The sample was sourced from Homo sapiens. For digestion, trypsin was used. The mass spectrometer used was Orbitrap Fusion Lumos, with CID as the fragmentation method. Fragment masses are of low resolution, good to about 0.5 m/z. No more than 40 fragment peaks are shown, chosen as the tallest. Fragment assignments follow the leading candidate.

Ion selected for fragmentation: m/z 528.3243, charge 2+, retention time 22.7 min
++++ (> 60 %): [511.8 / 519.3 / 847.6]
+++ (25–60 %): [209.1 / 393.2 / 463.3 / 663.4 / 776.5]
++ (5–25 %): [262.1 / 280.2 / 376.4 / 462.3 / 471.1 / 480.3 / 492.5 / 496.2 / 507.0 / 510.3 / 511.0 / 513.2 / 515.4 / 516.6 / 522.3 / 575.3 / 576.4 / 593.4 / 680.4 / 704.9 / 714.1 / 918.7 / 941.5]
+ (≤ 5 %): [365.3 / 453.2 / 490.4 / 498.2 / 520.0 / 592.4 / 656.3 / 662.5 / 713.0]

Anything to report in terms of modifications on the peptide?
Yes, report a TMT 6/10/11-plex tag on K8.

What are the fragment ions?
376.4,y1 +K[TMT6plex]
463.3,y2 +S
576.4,y3 +L
663.4,y4 +S
776.5,y5 +L
847.6,y6 +A
918.7,y7 +A
209.1,b2 +HA
280.2,b3 +A
393.2,b4 +L
480.3,b5 +S
593.4,b6 +L
680.4,b7 +S
262.1,b3-H2O
462.3,b5-H2O
575.3,b6-H2O
662.5,b7-H2O
365.3,a4
519.3,parent-H2O(2+)

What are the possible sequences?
{"HAALSLSK[TMT6plex]": "99%"}

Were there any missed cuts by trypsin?
None were missed.

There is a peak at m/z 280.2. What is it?
Peak at m/z 280.2, assigned b3: the first 3 residues (HAA), charge 1+.